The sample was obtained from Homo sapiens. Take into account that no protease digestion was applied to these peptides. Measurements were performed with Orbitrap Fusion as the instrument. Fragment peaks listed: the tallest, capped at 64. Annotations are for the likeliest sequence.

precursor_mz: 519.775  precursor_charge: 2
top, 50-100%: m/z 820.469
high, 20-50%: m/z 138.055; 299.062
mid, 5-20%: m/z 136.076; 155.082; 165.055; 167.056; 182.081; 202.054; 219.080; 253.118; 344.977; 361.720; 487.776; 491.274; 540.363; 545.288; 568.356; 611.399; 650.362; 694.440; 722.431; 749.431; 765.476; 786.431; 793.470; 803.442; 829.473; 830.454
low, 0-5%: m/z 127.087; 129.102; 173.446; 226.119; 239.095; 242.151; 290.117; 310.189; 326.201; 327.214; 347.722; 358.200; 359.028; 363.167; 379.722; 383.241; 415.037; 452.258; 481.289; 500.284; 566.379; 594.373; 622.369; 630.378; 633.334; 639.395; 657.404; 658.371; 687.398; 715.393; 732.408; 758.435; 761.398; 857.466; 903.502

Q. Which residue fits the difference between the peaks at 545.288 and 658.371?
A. Subtraction gives 113.083, which matches the residue mass of leucine or isoleucine (L/I) (113.084).

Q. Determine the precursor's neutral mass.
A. It comes to 1037.535 Da, via (m/z − 1.00728) × 2.

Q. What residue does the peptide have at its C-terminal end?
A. It is tyrosine (Y).

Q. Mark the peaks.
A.
m/z 136.076: immonium Y
m/z 155.082: b2-CH4SO
m/z 182.081: y1
m/z 219.080: b2
m/z 226.119: b3-CH4SO
m/z 242.151: int(IQ)
m/z 253.118: y2
m/z 290.117: b3
m/z 327.214: int(AVR)
m/z 363.167: y3-H2O
m/z 481.289: b5-CH4SO
m/z 487.776: parent-CH4SO++
m/z 545.288: b5
m/z 594.373: b6-CH4SO
m/z 630.378: a6
m/z 633.334: y5-NH3
m/z 650.362: y5
m/z 658.371: b6
m/z 722.431: b7-CH4SO
m/z 732.408: y6-NH3
m/z 749.431: y6
m/z 758.435: a7
m/z 786.431: b7
m/z 793.470: b8-CH4SO
m/z 803.442: y7-NH3
m/z 820.469: y7
m/z 829.473: a8
m/z 857.466: b8
m/z 903.502: y8-CH4SO

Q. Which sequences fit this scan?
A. AM[Oxidation]AVRIQAY, firm

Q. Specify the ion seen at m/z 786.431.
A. The ion b7 gives the peak at m/z 786.431; it corresponds to the first 7 residues (AMAVRIQ), charge 1+.

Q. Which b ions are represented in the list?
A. b2, b3, b5, b6, b7 and b8.

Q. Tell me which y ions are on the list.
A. y1, y2, y5, y6 and y7.